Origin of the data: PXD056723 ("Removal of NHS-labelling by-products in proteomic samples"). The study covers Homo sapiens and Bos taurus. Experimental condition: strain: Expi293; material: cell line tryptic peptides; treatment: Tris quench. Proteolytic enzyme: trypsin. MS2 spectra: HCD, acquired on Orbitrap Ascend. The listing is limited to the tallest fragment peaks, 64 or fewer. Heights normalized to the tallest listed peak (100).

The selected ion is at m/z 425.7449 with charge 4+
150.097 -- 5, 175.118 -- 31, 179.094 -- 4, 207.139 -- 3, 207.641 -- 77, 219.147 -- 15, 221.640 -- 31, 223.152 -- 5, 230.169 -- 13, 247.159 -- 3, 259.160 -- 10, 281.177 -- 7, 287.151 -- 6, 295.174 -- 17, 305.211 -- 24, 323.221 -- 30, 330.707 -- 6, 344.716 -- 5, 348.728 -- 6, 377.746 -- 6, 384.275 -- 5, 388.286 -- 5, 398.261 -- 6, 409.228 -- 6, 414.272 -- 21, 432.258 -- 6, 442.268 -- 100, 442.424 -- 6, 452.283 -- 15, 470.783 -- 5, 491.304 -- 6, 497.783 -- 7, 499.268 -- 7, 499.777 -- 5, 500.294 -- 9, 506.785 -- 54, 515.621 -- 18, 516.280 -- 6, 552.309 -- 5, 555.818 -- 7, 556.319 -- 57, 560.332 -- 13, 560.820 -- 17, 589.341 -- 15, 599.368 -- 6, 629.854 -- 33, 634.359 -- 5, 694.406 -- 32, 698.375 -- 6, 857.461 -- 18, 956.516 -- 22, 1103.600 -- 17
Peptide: (tmtpro)-HFVEEFK(tmtpro)R
Confidence: high
Error: -11.6 ppm
Explained intensity: 48%
Peptide ends: one end was not made by the enzyme
Residues the ladder does not order: F6-K7
Identified fragments: 175.118 = y1, 221.640 = b1++, 295.174 = b2++, 305.211 = tag ion, 377.746 = y3++, 409.228 = b4++, 414.272 = a1, 442.268 = b1, 497.783 = y5-H2O++, 506.785 = y5++, 556.319 = y6++, 589.341 = b2, 629.854 = y7++